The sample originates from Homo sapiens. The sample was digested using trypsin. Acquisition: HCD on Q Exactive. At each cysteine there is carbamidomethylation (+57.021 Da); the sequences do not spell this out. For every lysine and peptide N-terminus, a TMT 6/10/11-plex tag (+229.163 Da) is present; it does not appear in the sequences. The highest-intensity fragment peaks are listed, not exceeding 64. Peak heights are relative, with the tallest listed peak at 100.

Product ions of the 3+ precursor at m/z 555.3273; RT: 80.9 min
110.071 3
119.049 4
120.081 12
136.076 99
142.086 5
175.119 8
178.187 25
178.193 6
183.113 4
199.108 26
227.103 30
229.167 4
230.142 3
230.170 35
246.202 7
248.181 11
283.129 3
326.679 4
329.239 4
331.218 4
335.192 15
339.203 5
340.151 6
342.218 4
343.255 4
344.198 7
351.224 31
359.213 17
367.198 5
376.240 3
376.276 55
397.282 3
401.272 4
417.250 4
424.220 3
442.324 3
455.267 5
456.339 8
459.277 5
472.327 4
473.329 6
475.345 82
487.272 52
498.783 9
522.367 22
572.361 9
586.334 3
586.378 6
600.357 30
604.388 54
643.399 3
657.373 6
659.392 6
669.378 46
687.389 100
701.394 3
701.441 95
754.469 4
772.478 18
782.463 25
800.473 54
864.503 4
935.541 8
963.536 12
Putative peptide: EQISLYPEVK
Probability: 99%
PTMs: only the fixed ones
Elemental formula: C71[13C]8H128N14[15N]2O22
Monoisotopic mass: 1662.9598 Da
Precursor mass error: +0.2 ppm
Explained intensity: 79%
Bonds covered: 9 of 9
Neutral mass: 1662.960 Da
Residues whose order the peaks leave open: none
Fragment matches: 136.076 [immonium Y], 199.108 [internal PE-CO], 227.103 [internal PE], 230.170 [cleaved tag], 331.218 [a1], 342.218 [y4-H2O(2+)], 351.224 [y4(2+)], 359.213 [b1], 376.276 [y1], 459.277 [a2], 475.345 [y2], 487.272 [b2], 572.361 [a3], 586.378 [y3-H2O], 600.357 [b3], 604.388 [y3], 659.392 [a4], 669.378 [b4-H2O], 687.389 [b4], 701.441 [y4], 772.478 [a5], 782.463 [b5-H2O], 800.473 [b5], 864.503 [y5], 935.541 [a6], 963.536 [b6]